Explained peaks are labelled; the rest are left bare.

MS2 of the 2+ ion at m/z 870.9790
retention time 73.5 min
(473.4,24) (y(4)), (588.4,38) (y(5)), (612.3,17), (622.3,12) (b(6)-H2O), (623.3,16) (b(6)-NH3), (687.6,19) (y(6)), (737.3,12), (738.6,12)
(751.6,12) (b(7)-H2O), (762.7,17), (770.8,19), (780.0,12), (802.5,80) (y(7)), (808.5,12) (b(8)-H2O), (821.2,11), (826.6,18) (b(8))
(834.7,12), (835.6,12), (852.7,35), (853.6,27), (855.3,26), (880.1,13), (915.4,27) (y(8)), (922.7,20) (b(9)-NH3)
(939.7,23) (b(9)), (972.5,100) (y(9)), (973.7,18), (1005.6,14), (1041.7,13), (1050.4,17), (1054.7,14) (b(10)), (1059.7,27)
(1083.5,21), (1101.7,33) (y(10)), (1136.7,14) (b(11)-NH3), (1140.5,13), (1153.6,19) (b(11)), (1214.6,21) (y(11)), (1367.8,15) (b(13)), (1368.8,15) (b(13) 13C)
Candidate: TVVLNLEGLDVDVAQR 0.99
Calculated monoisotopic mass: 1739.9418 Da; Precursor error: +1.0 ppm; Share of listed intensity explained: 60%; Cleavages seen: 9 of 15; Source protein: Cell division protein SepF (sepF, A0A1M5WN82); Species: Butyrivibrio fibrisolvens; Order not fixed by the main ion series: T1-N5, A14-R16

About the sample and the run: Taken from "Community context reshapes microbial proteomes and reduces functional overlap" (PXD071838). Protein digestion was performed with trypsin. The fragmentation method was CID. Fragments were measured at unit resolution, so match them within 0.5 m/z.